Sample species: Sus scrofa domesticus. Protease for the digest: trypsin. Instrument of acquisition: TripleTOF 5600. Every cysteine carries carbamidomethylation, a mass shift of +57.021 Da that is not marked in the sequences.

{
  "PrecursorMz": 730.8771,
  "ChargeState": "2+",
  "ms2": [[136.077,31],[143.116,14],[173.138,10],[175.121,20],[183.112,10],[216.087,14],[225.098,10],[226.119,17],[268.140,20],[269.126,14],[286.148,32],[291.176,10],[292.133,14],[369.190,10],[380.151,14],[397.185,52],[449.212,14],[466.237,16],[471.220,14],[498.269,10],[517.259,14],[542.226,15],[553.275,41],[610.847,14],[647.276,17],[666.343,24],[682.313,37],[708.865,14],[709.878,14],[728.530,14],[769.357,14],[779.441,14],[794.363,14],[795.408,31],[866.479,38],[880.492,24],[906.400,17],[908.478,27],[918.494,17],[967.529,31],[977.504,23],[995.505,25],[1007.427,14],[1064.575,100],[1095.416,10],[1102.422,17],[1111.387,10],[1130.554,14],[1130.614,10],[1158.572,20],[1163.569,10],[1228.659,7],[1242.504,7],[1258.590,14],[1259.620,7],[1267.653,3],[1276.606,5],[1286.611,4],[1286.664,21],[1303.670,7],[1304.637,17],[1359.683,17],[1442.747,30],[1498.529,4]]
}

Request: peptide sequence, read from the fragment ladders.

Given a precursor m/z of 730.8771 and a charge of 2+, the neutral mass equals 1459.740 Da.

Series: y; read from: C-terminus; start: water plus a proton (19.018):
y1 175.121: +156.103 = R
y3 466.237: +291.116 = possibly Q + Y (order not shown)
y4 553.275: +87.038 = S
y6 779.441: +226.166 = perhaps L/I + L/I
y7 866.479: +87.038 = S
y8 967.529: +101.050 = T
y9 1064.575: +97.046 = P
Spacing between the final y ion and MH+: 396.17 = a gap that this step does not resolve

b series, read from the N-terminus, starting from a proton (1.007):
b(n) 397.185: +396.178 = a gap that this step does not resolve
b(n) 682.313: +285.128 = possibly E + R, or V + W (order not shown)
b(n) 795.408: +113.095 = L/I
b(n) 908.478: +113.070 = L/I
b(n) 995.505: +87.027 = S
b(n) 1158.572: +163.067 = Y
What is left from the last b ion to MH+ less water: 284.16 = possibly Q + R (order not shown)

Across the two ladders, b 1158.572 to the complement of y 175.121: 128.06 = Q

Result: (396.178 Da)PTSLLSYQR, incomplete where a mass is shown. Each L may be isoleucine.

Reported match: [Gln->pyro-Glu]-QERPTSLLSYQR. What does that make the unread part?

[Gln->pyro-Glu]-QER weighs 396.176, for the gap of 396.178.
Whole peptide: calculated 1459.742 Da, measured 1459.740.

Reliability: firm
Peak assignments: 136.077 [imm. Y] | 175.121 [y1] | 286.148 [y2-NH3] | 369.190 [a3] | 380.151 [b3-NH3] | 397.185 [b3] | 449.212 [y3-NH3] | 466.237 [y3] | 498.269 [b9^2] | 553.275 [y4] | 610.847 [y10^2] | 682.313 [b6] | 779.441 [y6] | 795.408 [b7] | 866.479 [y7] | 880.492 [a8] | 908.478 [b8] | 967.529 [y8] | 977.504 [b9-H2O] | 995.505 [b9] | 1064.575 [y9] | 1158.572 [b10]